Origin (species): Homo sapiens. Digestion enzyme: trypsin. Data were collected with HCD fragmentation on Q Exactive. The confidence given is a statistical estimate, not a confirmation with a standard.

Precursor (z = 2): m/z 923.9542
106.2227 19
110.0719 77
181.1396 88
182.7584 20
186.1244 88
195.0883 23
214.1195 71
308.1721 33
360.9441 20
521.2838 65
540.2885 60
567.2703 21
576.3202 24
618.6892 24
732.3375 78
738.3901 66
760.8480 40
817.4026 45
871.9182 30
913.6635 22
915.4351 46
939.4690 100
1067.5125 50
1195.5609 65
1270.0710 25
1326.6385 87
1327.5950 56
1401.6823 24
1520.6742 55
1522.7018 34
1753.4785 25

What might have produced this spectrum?
NVLGHMQQGGSPTPFDR[Label:13C(6)] [0.99]

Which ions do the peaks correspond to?
181.1396,y1
540.2885,y4
738.3901,y6
939.4690,y9
1067.5125,y10
1195.5609,y11
1326.6385,y12
732.3375,y13^2
1520.6742,y14
760.8480,y14^2
817.4026,y15^2
214.1195,b2
521.2838,b5
186.1244,a2
915.4351,parent-17^2
195.0883,internal-GH
308.1721,internal-LGH
110.0719,Imm-H

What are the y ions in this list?
y1, y4, y6, y9, y10, y11, y12, y13, y14 and y15.

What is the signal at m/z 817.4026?
m/z 817.4026 represents y15^2, namely the last 15 residues (LGHMQQGGSPTPFDR), charge 2+.

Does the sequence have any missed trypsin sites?
Count: 0.

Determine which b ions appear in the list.
b2 and b5.